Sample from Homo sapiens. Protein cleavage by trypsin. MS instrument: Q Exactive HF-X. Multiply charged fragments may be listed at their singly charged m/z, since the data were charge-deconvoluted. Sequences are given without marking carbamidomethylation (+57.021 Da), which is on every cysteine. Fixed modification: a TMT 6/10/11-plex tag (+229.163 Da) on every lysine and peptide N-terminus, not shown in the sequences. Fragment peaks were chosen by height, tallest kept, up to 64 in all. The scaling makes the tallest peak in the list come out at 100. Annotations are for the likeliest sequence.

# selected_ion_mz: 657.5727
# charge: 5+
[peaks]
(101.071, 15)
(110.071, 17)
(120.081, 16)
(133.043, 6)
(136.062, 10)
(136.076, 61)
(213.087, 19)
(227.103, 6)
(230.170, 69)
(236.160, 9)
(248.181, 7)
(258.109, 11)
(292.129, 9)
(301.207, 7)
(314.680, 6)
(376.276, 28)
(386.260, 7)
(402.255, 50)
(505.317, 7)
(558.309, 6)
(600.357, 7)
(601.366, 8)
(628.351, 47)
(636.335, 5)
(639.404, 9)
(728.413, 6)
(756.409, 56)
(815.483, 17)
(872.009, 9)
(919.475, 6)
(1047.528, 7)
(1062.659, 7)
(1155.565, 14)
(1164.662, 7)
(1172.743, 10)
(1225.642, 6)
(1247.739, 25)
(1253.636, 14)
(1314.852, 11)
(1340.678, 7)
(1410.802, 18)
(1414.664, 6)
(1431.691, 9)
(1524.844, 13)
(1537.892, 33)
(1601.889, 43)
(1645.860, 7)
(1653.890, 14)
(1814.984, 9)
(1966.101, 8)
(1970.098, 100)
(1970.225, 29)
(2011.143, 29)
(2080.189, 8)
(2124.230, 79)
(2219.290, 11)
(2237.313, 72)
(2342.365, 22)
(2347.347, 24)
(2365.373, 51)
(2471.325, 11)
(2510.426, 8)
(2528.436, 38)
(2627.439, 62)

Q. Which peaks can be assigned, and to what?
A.
376.276	y1 +K
505.317	y2 +E
1062.659	y5 +KEA
1247.739	y7 +GQ
1410.802	y8 +Y
1524.844	y9 +N
1653.890	y10 +E
2011.143	y11 +K
2124.230	y12 +L
2237.313	y13 +I
2365.373	y14 +Q
2528.436	y15 +Y
301.207	b1 +A
402.255	b2 +T
628.351	b4 +PE
756.409	b5 +Q
919.475	b6 +Y
1047.528	b7 +Q
2219.290	y13-H2O
2347.347	y14-H2O
2510.426	y15-H2O
600.357	a4
728.413	a5
227.103	int(PE)
258.109	int(EQ)
292.129	int(QY)
101.071	immonium Q
136.076	immonium Y
230.170	whole tag

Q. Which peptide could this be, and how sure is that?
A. ATPEQYQILKENYGQKEAEK
Reliability: almost certain, 99%

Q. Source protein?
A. Farnesyl pyrophosphate synthase (FDPS, P14324), residues 344 to 363.

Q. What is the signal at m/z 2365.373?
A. Identity of m/z 2365.373: y14 - the last 14 residues (QILKENYGQKEAEK), charge 1+.

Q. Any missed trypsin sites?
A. Yes, 2: after K10 and K16.

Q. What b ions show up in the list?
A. b1, b2, b4, b5, b6 and b7.